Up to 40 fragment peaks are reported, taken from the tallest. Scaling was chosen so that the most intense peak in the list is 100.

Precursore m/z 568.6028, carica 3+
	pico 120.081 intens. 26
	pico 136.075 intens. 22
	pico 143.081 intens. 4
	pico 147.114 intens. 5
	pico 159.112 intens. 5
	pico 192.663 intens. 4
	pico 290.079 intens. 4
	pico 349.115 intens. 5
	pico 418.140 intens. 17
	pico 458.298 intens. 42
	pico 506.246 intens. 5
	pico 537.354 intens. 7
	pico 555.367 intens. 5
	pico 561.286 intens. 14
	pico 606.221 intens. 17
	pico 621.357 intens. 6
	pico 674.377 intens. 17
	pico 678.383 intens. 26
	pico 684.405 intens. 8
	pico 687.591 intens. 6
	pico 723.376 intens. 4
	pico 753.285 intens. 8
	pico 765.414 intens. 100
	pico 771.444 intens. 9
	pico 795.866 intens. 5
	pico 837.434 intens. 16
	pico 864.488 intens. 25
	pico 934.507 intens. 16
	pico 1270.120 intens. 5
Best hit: STC[Carbamidomethyl]EQFSVSGYPTLK
Posterior probability: 99%
Elemental formula: C74H114N18O26S | Theoretical neutral mass: 1702.7872 Da | Cleavages seen: 9 of 14 | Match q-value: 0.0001 | Stretches of unproven order: S1-C3, E4-Q5, P12-L14
Explained peaks: {"147.114": "y1", "458.298": "y4", "621.357": "y5", "678.383": "y6", "765.414": "y7", "864.488": "y8", "349.115": "b3", "606.221": "b5", "753.285": "b6", "934.507": "y9-NH3", "290.079": "internal C[Carbamidomethyl]E", "418.140": "internal C[Carbamidomethyl]EQ", "120.081": "immonium F", "136.075": "immonium Y"}

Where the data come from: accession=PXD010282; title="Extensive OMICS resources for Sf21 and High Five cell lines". Species in the dataset: Spodoptera frugiperda and Trichoplusia ni. Recorded for this sample: strain: High Five; material: cells; extract: tryptic peptides, high pH reversed-phase prefractionated; method: MaxQuant Andromeda peak list, HCD FTMS. Protease used: trypsin. These are deconvoluted peaks, so an ion of higher charge, the precursor included, can appear at its 1+ m/z.